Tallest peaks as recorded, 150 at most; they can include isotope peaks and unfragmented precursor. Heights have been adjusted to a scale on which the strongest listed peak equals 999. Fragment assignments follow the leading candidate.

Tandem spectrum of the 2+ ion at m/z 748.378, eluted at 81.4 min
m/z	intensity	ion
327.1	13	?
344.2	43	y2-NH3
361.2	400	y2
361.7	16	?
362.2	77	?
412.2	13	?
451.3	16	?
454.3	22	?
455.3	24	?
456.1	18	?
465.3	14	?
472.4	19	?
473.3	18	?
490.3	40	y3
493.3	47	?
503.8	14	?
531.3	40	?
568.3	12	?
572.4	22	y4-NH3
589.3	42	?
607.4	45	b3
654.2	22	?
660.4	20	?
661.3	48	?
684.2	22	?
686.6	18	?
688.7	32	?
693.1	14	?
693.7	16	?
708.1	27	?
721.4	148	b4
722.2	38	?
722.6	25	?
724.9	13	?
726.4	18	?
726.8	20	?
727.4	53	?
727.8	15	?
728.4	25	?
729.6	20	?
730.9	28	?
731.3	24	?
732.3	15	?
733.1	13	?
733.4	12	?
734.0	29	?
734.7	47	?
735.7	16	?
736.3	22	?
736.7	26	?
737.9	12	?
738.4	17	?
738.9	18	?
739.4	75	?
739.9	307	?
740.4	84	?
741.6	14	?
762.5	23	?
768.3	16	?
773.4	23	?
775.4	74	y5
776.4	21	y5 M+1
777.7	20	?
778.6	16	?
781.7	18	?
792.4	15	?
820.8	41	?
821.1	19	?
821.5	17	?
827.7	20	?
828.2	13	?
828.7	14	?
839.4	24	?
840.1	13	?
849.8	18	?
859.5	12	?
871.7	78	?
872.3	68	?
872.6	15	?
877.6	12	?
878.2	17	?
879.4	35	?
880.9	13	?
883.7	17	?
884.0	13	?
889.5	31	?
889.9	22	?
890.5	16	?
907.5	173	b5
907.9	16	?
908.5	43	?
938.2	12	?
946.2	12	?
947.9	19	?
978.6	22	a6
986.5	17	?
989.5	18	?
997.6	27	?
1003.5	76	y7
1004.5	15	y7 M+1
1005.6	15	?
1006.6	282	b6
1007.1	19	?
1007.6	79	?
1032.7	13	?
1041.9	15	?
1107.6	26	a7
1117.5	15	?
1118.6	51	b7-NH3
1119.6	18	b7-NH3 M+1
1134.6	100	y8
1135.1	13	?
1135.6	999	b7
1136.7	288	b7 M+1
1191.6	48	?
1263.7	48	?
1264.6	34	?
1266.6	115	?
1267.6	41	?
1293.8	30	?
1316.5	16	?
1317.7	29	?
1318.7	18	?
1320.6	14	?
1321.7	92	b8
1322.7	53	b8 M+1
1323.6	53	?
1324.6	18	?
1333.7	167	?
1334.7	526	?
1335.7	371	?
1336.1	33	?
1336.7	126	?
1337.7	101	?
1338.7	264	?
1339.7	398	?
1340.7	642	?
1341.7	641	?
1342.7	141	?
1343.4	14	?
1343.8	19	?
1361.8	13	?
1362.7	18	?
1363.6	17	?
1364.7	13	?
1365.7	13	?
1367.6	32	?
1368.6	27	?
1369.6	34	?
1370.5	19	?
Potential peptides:
* [TMTpro]-GMNNWVEWR: almost certain, 99%
Mods: a TMTpro tag on the N-terminus
Chemical formula: C61[13C]7H99N17[15N]2O17S
Monoisotopic mass: 1494.7363 Da
Bonds covered: 8 of 8
Protein match: Glycosyl hydrolases family 22 (GH22) domain-containing protein (EGK_08423, A0A8J8XDR6)
Taxon: Macaca mulatta
Neutral mass: 1494.741 Da

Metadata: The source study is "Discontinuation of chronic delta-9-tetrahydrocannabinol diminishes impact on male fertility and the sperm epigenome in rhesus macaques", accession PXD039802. Material from Macaca mulatta was analysed. Seminal fluid proteins digested on S-Trap micro with trypsin, labelled with TMTpro 18-plex in two plexes with pooled references; 2D reversed-phase fractionation (20 fractions), 140-min LC, Orbitrap Fusion SPS-MS3. Conditions of this sample: run type: fraction series; material: seminal fluid; mixed conditions: pre-THC, moderate THC, heavy THC and post-discontinuation samples plus pooled reference. The enzyme used for digestion was trypsin. Data were collected on Orbitrap Fusion. Fragment tolerance: 0.5 m/z.